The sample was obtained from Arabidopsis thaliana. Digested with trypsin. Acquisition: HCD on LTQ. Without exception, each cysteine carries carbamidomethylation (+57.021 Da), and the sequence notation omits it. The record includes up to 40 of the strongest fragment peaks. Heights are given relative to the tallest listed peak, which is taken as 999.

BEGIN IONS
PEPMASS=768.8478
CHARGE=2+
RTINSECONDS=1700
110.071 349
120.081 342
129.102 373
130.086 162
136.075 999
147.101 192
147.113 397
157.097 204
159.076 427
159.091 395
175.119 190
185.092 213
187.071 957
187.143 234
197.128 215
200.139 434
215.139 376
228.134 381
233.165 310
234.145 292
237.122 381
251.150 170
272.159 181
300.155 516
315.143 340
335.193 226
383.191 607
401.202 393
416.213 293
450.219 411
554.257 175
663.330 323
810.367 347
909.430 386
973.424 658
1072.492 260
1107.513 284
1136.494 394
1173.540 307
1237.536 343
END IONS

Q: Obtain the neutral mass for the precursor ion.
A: Taking the proton mass 1.00728 off the m/z and then multiplying by 2 gives 1535.681 Da.

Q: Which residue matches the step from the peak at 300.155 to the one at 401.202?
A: That is a gap of 101.047, so it matches threonine (T) (residue mass 101.048).

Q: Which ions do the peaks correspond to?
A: 147.11 -> y1 +K, 234.15 -> y2 +S, 335.19 -> y3 +T, 450.22 -> y4 +D, 663.33 -> y6 +NV, 810.37 -> y7 +M(+15.99), 973.42 -> y8 +Y, 1136.49 -> y9 +Y, 1237.54 -> y10 +T, 187.07 -> b2 +DA, 300.16 -> b3 +L, 401.20 -> b4 +T, 129.10 -> y1-H2O, 130.09 -> y1-NH3, 909.43 -> y8-CH4SO, 1072.49 -> y9-CH4SO, 1173.54 -> y10-CH4SO, 383.19 -> b4-H2O, 159.08 -> a2, 272.16 -> a3, 187.14 -> internal LT-CO, 197.13 -> internal LT-H2O, 215.14 -> internal LT, 136.08 -> immonium Y

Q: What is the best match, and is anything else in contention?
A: DALTYYM(+15.99)NVDTSK
Estimated confidence: 0.99